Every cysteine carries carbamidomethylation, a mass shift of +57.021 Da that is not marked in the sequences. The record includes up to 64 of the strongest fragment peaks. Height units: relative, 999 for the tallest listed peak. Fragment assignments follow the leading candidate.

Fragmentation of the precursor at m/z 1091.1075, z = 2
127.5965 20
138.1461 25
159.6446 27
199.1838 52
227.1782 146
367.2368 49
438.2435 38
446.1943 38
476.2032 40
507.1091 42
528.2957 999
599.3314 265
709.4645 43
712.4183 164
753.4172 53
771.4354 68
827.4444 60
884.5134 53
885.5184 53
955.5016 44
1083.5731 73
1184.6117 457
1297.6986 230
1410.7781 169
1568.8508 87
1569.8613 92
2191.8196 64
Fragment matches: 199.1838 [a_2], 227.1782 [b_2], 528.2957 [y_4], 599.3314 [y_5], 712.4183 [y_6], 753.4172 [b_8-H2O], 771.4354 [b_8], 827.4444 [y_7], 884.5134 [b_9], 885.5184 [b_9 isotope], 955.5016 [y_8], 1083.5731 [y_9], 1184.6117 [y_10], 1297.6986 [y_11], 1410.7781 [y_12], 1568.8508 [y_14], 1569.8613 [y_14 isotope]
Interpretation: LLVSAESALITQQDLAPQQR
Probability: 99%
Next best: -
Modifications: none
Monoisotopic mass: 2180.1801 Da
Precursor mass error: +9.3 ppm
Intensity explained: 89%
Cleavages seen: 11 of 19
Species: Homo sapiens
Neutral mass: 2180.200 Da
Residues the ladder does not order: V3-E6, S7-A8, P17-R20

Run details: The sample was obtained from Homo sapiens. Fragmentation mode: HCD.